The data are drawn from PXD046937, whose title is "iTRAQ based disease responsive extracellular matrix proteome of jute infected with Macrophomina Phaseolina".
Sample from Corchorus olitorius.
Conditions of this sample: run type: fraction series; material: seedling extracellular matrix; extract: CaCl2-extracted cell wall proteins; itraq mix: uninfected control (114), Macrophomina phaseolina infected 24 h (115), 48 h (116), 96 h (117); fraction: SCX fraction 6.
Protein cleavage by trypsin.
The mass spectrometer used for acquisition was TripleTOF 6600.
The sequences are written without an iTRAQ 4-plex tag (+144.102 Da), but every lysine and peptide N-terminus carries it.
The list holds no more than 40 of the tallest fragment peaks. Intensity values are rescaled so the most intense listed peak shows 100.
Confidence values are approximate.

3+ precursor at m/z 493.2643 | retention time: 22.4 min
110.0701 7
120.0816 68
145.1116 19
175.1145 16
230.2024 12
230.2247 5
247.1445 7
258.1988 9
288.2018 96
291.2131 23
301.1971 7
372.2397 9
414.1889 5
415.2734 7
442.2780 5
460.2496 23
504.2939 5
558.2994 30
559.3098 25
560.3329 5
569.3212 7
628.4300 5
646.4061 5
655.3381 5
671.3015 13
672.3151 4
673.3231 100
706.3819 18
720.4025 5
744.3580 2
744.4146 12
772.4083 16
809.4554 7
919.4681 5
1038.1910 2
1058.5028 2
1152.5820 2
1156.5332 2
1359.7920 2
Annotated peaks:
| m/z | ion |
|---|---|
| 175.11 | y1 +R |
| 288.20 | y2 +I |
| 460.25 | y4 +GD |
| 559.31 | y5 +V |
| 706.38 | y6 +F |
| 258.20 | b1 +I |
| 372.24 | b3 +GG |
| 558.30 | b5 +AD |
| 673.32 | b6 +D |
| 772.41 | b7 +V |
| 919.47 | b8 +F |
| 655.34 | b6-H2O |
| 230.20 | a1 |
| 247.14 | VF internal |
| 120.08 | imm(F) |
| 145.11 | cleaved tag |
Suggested sequence: IGGADDVFVGDIR
Reliability: confident
Formula: C62[13C]3H104N17[15N]O21
Precursor mass error: +1.1 ppm
Matched intensity: 77%
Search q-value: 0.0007
From protein: NAD(P)-binding domain-containing protein (COLO4_14783, A0A1R3JQZ3)
Location: 46-58
Taxon: Corchorus olitorius
Measured neutral mass: 1476.771 Da
Order not fixed by the main ion series: A4-D5, G10-D11